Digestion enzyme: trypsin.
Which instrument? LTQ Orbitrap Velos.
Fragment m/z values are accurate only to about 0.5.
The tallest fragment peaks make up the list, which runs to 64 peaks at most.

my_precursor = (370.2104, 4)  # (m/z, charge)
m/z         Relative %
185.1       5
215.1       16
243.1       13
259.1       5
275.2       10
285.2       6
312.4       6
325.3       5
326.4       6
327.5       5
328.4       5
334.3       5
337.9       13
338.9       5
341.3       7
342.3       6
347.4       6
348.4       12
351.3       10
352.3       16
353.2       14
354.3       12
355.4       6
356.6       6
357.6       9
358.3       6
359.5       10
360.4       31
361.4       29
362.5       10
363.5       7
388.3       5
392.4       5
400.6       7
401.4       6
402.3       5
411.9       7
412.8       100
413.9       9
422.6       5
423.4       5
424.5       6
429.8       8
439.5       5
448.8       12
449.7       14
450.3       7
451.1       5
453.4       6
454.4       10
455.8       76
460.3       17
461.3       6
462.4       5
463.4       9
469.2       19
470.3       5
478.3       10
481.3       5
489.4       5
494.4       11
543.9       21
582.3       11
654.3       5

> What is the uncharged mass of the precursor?
1476.812 Da; that is (m/z − 1.00728) times 4.

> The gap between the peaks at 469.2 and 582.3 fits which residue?
Here the gap is 113.1, a match for leucine or isoleucine (L/I) with its residue mass of 113.1.

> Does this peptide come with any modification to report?
None.

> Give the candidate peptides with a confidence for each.
LEGRPVMIIGHQK - confident

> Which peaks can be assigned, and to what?
275.2 -> y2, 469.2 -> y4, 582.3 -> y5, 348.4 -> y6++, 463.4 -> y8++, 412.8 -> y11+++, 455.8 -> y12+++, 243.1 -> b2, 448.8 -> b8++, 215.1 -> a2, 470.3 -> y4 M+1

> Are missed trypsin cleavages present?
There are none.

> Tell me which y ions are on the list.
y2, y4, y5, y6, y8, y11 and y12.